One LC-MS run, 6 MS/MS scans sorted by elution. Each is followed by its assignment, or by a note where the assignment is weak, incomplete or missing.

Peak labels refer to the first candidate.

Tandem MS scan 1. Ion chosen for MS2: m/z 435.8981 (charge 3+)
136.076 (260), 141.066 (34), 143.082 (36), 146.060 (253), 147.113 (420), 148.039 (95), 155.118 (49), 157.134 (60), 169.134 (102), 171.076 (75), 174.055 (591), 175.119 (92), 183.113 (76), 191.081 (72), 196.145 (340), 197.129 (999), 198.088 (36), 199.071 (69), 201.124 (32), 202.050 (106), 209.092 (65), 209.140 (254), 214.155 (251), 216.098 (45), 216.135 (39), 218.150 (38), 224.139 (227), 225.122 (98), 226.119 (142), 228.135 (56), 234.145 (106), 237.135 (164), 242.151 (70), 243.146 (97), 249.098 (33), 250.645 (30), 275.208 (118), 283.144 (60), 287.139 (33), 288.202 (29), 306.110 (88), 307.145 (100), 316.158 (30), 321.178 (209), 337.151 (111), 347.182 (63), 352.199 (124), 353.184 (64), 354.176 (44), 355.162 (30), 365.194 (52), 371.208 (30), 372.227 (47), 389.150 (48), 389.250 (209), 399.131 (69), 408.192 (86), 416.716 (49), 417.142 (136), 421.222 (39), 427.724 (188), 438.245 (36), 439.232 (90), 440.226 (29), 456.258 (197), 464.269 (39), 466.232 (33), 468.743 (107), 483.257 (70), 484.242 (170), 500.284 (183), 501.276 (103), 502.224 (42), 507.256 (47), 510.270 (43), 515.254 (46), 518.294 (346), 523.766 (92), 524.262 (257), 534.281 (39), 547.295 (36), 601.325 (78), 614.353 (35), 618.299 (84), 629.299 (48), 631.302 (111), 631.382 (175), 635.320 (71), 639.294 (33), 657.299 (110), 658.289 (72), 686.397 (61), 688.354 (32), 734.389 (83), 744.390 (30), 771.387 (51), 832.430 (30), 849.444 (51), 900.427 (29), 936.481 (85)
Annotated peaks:
ion	m/z
y1	147.113
y4	518.294
y8-NH3(2+)	524.262
a2	214.155
b2-H2O	224.139
y3	389.250
y4-H2O	500.284
y5	631.382
b3-H2O	352.199
y2	275.208
b5-H2O	657.299
y7(2+)	468.743
b2-NH3	225.122
y8-H2O(2+)	523.766
b4-H2O	439.232
y7	936.481
b5-NH3	658.289
b2	242.151
b3-NH3	353.184
y6	849.444
y6-NH3(2+)	416.716
y3-NH3	372.227
y5-NH3	614.353
y6-NH3	832.430
y4-H2O(2+)	250.645
Proposed peptides: {"QIQSW[Dioxidation]IENKK": 0.90}
Precursor mass error: +0.0 ppm

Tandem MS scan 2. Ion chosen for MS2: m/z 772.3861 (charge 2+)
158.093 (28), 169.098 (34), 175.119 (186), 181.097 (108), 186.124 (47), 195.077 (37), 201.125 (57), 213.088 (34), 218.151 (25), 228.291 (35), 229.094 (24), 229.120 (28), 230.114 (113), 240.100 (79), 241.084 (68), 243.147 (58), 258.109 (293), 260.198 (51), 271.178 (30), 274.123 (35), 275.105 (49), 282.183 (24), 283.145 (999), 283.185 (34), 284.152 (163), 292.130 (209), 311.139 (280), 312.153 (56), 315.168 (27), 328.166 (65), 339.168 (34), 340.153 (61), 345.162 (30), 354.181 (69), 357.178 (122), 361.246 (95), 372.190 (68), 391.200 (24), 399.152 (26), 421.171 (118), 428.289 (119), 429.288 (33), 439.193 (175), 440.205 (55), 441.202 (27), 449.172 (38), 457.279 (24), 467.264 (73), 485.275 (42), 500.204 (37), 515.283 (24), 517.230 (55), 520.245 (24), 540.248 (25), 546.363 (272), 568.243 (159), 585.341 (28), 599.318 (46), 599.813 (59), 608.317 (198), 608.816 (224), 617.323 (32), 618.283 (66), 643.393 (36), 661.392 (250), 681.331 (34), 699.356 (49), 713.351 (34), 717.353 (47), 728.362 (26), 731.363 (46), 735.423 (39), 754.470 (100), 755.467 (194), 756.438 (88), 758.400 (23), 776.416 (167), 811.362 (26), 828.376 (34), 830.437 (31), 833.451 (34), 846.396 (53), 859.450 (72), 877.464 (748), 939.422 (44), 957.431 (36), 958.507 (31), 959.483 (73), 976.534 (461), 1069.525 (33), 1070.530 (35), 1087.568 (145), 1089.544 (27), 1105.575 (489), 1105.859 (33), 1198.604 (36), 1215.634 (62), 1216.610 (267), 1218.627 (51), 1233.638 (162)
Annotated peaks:
ion	m/z
a2	283.145
y7	877.464
y9	1105.575
y8	976.534
internal QE	258.109
b2	311.139
y4	546.363
y10-NH3	1216.610
y5	661.392
y10-NH3(2+)	608.816
internal YQ	292.130
y10-H2O(2+)	608.317
b3	439.193
y6	776.416
y10	1233.638
b4	568.243
y9-H2O	1087.568
internal QEV	357.178
internal YQE	421.171
internal QE-CO	230.114
y3	361.246
internal QE-H2O	240.100
y7-H2O	859.450
y10-H2O	1215.634
internal VT	201.125
internal TDDK[Carbamidomethyl]	517.230
y2	260.198
internal QEV-H2O	339.168
y10(2+)	617.323
internal EV	229.120
a4	540.248
internal DK[Carbamidomethyl]TL	515.283
internal YQEV	520.245
y6-H2O	758.400
Proposed peptides: {"FYQEVTDDK[Carbamidomethyl]TLK": 0.75, "anything else": 0.25}

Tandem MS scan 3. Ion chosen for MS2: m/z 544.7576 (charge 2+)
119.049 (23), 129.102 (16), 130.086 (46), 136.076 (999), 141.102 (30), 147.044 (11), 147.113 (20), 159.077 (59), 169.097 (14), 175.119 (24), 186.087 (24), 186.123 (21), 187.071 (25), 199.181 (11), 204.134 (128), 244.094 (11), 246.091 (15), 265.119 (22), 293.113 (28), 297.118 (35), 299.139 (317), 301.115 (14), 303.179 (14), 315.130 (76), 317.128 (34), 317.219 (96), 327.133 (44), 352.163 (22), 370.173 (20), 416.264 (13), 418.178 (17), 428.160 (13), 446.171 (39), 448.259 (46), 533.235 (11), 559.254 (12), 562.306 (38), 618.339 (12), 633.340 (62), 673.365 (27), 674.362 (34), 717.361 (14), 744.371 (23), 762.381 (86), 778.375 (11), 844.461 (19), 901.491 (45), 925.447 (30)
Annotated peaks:
ion	m/z
imm. Y	136.076
a2	299.139
y1	204.134
y2	317.219
y6	762.381
internal EAN	315.130
y5	633.340
y3	448.259
b2	327.133
internal EANM	446.171
y4	562.306
internal EAN-H2O	297.118
internal ANM	317.128
y7	925.447
internal YE	293.113
internal AN	186.087
y6-H2O	744.371
internal YE-CO	265.119
y1-H2O	186.123
internal NM	246.091
Proposed peptides: {"YYEANMIK[Carbamidomethyl]": 0.65, "anything else": 0.35}

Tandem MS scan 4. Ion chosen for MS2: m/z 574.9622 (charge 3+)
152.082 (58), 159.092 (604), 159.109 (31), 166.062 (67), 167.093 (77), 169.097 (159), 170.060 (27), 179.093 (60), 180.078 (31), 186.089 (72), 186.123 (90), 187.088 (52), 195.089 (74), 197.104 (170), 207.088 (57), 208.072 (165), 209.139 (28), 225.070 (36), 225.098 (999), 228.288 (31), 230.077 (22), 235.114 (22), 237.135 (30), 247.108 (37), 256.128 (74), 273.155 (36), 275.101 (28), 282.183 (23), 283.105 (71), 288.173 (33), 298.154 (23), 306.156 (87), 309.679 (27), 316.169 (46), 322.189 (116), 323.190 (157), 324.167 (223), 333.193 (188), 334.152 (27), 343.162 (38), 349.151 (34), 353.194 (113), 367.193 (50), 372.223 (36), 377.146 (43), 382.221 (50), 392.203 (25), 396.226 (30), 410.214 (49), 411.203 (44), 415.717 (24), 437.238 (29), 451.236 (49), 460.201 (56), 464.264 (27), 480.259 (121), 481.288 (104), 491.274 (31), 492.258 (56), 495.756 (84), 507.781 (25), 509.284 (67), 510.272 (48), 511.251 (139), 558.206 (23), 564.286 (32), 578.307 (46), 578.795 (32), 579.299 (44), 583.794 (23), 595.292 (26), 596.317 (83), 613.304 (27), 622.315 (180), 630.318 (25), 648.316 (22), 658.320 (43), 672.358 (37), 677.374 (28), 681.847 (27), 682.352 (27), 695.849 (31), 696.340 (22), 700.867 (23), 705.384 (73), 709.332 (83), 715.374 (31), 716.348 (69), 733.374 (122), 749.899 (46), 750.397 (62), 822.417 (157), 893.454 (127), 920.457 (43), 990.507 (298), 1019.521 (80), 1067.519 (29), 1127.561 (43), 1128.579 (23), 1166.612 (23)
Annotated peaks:
ion	m/z
b2	225.098
imm. W	159.092
y8	990.507
b3	324.167
y2	333.193
b11(2+)	622.315
a2	197.104
internal PA	169.097
y6	822.417
internal PALND	511.251
y7	893.454
b6	733.374
y3	480.259
b3-H2O	306.156
y8(2+)	495.756
b5	596.317
y5	709.332
a6	705.384
b6-NH3	716.348
internal HVSK[Carbamidomethyl]	509.284
y12(2+)+i	750.397
b2-H2O	207.088
b6(2+)	367.193
b8(2+)	451.236
internal SK[Carbamidomethyl]H	410.214
b5-H2O	578.307
y12(2+)	749.899
y2-NH3	316.169
b4	411.203
internal NDF	377.146
internal PALNDF	658.320
y9	1127.561
internal LND	343.162
internal SK[Carbamidomethyl]	273.155
internal VSK[Carbamidomethyl]	372.223
y9(2+)	564.286
b12(2+)	695.849
internal K[Carbamidomethyl]HPA	491.274
internal PALN	396.226
internal HV	237.135
internal HV-CO	209.139
b11-H2O(2+)	613.304
y4	595.292
internal SK[Carbamidomethyl]H-H2O	392.203
b9(2+)	507.781
b7(2+)	415.717
internal PAL	282.183
internal ND	230.077
Proposed peptides: {"SHVSK[Carbamidomethyl]HPALNDFWK": 0.90}
Precursor mass error: +0.6 ppm
Protein's organism: Bombyx mori

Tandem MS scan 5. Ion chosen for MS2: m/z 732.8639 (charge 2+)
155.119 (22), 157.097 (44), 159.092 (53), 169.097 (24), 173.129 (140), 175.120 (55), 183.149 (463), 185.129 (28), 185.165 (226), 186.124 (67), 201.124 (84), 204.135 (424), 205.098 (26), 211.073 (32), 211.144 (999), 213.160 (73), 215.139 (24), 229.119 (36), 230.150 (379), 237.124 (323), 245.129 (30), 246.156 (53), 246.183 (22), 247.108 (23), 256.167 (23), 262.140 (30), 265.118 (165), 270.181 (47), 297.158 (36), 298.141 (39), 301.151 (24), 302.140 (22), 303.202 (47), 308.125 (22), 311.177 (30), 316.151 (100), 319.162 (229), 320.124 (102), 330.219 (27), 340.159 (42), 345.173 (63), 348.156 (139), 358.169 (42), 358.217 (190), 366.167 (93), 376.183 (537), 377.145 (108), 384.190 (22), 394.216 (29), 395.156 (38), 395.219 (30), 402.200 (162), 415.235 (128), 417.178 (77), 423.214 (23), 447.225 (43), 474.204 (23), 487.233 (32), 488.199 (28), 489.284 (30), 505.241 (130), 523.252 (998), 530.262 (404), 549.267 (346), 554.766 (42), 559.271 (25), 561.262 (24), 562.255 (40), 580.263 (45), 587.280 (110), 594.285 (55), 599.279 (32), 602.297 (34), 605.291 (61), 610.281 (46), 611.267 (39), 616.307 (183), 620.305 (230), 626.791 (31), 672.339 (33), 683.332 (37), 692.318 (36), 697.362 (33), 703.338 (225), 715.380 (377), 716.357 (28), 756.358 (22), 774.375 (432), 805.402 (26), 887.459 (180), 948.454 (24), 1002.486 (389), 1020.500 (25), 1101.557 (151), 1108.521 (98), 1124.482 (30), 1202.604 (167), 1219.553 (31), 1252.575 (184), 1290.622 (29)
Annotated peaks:
ion	m/z
a2	185.165
y11	1252.575
b6-H2O	587.280
y9	1108.521
b2	213.160
b6	605.291
imm. W	159.092
b3	270.181
y3	303.202
b11(2+)	610.281
y9(2+)	554.766
y12(2+)	683.332
b11	1219.553
y11(2+)	626.791
y4	489.284
y2	246.183
Proposed peptides: {"VIGSPEHYAWGVK plus a sodium ion in place of a proton (+21.982 Da), site not determined": 0.40, "anything else": 0.60}

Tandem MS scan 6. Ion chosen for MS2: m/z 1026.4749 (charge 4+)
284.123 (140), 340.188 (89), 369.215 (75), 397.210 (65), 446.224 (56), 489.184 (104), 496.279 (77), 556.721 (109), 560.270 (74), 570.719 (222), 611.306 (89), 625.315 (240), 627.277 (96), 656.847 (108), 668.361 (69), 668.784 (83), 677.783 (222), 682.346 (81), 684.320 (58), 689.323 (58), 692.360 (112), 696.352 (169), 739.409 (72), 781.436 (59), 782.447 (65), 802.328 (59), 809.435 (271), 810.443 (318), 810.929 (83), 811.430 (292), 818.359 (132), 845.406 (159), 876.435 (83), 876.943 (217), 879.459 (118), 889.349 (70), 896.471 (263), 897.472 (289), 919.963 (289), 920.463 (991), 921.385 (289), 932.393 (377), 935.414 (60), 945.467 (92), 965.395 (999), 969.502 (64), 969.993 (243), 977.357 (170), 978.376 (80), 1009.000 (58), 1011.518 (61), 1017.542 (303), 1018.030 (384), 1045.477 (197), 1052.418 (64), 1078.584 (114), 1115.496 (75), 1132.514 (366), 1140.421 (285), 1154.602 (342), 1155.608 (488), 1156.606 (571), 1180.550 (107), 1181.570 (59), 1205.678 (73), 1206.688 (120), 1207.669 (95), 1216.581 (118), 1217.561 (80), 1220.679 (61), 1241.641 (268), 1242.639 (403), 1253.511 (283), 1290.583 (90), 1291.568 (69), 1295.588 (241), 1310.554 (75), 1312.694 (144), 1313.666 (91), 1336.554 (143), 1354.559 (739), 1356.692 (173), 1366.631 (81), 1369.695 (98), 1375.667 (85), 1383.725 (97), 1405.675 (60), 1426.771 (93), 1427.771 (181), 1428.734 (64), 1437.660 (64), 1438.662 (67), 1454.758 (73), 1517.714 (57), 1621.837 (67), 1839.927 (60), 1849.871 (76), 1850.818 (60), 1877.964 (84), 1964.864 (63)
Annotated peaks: nothing assigned
Proposed peptides: no reliable match

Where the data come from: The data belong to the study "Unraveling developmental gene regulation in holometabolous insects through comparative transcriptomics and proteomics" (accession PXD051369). In terms of species, the sample is from Bombyx mori. Developmental time course of the silkworm Bombyx mori covering egg, larval, pupal and adult stages, profiled by paired proteomics and 3' RNA-seq from the same whole-animal samples. Five pooled replicates per timepoint were measured by label-free single-shot proteomics to characterise stage-specific protein dynamics and compare them with transcripts and with Drosophila melanogaster. Enzymatic digestion was performed using trypsin. Acquisition: HCD on Orbitrap Exploris 480.